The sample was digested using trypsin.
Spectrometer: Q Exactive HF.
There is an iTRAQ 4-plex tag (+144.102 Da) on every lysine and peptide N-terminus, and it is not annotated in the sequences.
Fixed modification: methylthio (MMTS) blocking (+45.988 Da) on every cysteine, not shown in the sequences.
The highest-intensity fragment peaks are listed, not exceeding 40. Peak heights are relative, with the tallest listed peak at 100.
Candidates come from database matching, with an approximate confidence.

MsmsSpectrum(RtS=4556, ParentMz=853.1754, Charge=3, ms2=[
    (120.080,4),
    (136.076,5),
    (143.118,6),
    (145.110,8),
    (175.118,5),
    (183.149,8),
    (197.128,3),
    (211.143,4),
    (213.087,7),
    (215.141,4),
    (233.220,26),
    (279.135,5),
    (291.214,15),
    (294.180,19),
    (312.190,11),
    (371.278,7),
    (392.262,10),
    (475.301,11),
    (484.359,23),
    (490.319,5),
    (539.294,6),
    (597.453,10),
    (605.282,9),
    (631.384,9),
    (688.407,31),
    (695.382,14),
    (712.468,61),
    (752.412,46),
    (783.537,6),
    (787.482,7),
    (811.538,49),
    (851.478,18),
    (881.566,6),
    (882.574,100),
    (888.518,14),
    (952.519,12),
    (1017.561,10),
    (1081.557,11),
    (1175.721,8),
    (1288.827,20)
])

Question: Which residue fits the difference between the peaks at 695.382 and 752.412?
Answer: Observed difference: 57.030. Matching residue: glycine (G). Residue mass: 57.021.

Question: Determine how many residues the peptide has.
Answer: It has 22 residues.

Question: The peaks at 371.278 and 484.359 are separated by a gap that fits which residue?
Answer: Observed 113.081, residue mass 113.084, matched to leucine or isoleucine (L/I).

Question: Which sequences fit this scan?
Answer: ILLLDVAPLTLGIETVGGVM[Oxidation]TK, probability 0.99

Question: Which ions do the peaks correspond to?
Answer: tag ion 145.110, int. PL-CO 183.149, int. PL 211.143, y1 291.214, int. PLT-H2O 294.180, int. PLT 312.190, b2 371.278, y2 392.262, y3-CH4SO 475.301, b3 484.359, y3 539.294, b4 597.453, y5-CH4SO 631.384, y6-CH4SO 688.407, y5 695.382, b5 712.468, y6 752.412, a6 783.537, b6 811.538, y7 851.478, b7 882.574, y8-CH4SO 888.518, y8 952.519, y9-CH4SO 1017.561, y9 1081.557, b11-H2O 1288.827

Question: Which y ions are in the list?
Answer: y1, y2, y3, y5, y6, y7, y8 and y9.